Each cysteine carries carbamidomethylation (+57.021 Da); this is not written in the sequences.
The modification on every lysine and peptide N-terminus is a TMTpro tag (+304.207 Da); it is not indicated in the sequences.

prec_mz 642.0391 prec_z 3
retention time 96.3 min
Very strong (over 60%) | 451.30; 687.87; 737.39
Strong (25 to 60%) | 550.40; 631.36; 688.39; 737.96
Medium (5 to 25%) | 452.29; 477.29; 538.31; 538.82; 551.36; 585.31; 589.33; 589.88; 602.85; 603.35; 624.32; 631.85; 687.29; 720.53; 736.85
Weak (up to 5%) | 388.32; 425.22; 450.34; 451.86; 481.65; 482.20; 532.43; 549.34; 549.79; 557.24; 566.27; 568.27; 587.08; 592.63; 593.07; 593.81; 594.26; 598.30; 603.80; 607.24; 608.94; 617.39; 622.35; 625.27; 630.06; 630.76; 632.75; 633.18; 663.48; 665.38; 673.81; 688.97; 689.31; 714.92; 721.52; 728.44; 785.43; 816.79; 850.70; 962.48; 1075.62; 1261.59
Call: TAPSDWLEGLVK
Match probability: 0.99
Next best: none
Modifications: only the fixed ones | Elemental formula: C76[13C]14H144N16[15N]4O25 | Calculated mass: 1923.0963 Da | Precursor error: -0.4 ppm | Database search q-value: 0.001 | Termini: one end was not made by the enzyme
Assignments: 425.22 = y5 2+; 451.30 = y1; 477.29 = b2; 532.43 = y2-H2O; 538.31 = b7 2+; 550.40 = y2; 551.36 = y2 isotope; 593.81 = b8-H2O 2+; 602.85 = b8 2+; 622.35 = b9-H2O 2+; 624.32 = y8-NH3 2+; 631.36 = b9 2+; 663.48 = y3; 687.87 = b10 2+; 720.53 = y4; 721.52 = y4 isotope; 728.44 = b11-H2O 2+; 737.39 = b11 2+; 962.48 = b6; 1075.62 = b7; 1261.59 = b9

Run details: The analysed material came from Streptomyces formicae. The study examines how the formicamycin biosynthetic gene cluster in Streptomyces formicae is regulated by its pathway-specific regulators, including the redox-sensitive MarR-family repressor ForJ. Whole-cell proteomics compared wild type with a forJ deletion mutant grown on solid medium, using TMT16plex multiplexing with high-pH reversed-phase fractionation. Recorded for this sample: material: whole-cell biomass; medium: SFM agar; time: 5 days growth. The protein sample was treated with trypsin for digestion. Run on Orbitrap Eclipse, fragmented with CID. The fragment scans are low resolution (about ±0.5 m/z).